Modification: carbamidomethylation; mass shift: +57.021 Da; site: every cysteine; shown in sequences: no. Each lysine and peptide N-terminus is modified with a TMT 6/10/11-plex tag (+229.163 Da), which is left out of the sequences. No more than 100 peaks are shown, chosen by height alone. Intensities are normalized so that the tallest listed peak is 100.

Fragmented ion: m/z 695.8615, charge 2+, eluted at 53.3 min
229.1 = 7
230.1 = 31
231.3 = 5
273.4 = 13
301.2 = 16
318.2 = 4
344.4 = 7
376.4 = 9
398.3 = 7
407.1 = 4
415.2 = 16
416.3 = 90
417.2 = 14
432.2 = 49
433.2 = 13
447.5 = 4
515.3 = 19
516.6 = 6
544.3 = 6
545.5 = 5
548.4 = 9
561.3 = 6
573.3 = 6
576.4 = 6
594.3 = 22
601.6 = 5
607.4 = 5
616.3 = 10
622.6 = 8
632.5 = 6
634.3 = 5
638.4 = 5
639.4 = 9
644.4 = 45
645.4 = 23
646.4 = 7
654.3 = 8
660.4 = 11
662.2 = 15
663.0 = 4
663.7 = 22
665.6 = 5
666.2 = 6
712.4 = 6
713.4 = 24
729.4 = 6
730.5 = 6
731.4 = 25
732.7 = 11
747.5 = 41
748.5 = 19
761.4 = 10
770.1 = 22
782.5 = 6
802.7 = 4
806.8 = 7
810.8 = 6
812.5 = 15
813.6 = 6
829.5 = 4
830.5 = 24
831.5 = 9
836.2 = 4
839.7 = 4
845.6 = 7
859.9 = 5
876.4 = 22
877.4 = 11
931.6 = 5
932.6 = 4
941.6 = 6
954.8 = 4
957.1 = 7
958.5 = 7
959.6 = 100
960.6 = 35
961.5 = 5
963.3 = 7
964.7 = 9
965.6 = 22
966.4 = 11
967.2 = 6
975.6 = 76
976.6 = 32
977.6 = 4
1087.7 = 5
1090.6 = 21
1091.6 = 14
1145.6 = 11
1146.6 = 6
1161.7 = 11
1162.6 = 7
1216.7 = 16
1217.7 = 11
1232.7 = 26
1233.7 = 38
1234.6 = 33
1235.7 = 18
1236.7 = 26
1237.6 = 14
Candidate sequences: {"ADVESVEWAR": "99%"}
Calculated mass: 1389.7091 Da; Precursor mass error: -0.5 ppm; Bond coverage: 9 of 9; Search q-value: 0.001; Order not shown by the fragments: none
Fragment assignments:
| m/z | ion |
|---|---|
| 959.6 | b7 |
| 416.3 | b2 |
| 975.6 | y8 |
| 432.2 | y3 |
| 644.4 | b4 |
| 747.5 | y6 |
| 960.6 | b7 13C |
| 976.6 | y8 13C |
| 731.4 | b5 |
| 713.4 | b5-H2O |
| 830.5 | b6 |
| 645.4 | b4 13C |
| 876.4 | y7 |
| 1090.6 | y9 |
| 748.5 | y6 13C |
| 515.3 | b3 |
| 415.2 | y3-NH3 |
| 1216.7 | b9 |
| 301.2 | b1 |
| 812.5 | b6-H2O |
| 1091.6 | y9 13C |
| 417.2 | b2 13C |
| 433.2 | y3 13C |
| 273.4 | a1 |
| 877.4 | y7 13C |
| 1145.6 | b8 |
| 1217.7 | b9 13C |
| 660.4 | y5 |
| 616.3 | a4 |
| 831.5 | b6 13C |
| 398.3 | b2-H2O |
| 958.5 | y8-NH3 |
| 229.1 | y2-NH3 |
| 730.5 | y6-NH3 |
| 729.4 | y6-H2O |
| 813.6 | b6-H2O 13C |
| 1146.6 | b8 13C |
| 561.3 | y4 |
| 941.6 | b7-H2O |
| 544.3 | y4-NH3 |
| 931.6 | a7 |

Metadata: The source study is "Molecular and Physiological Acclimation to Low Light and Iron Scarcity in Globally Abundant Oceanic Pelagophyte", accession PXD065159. Material from Pelagomonas calceolata was analysed. Sample details: strain: CCMP1756; material: cells; medium: Aquil synthetic seawater; mixed conditions: iron replete, deplete and resupply at high and low light, day and night, plus pooled reference; fraction: 10. Proteins were subjected to digestion with trypsin. These are CID spectra acquired on LTQ Orbitrap Velos. Fragment tolerance: 0.5 m/z.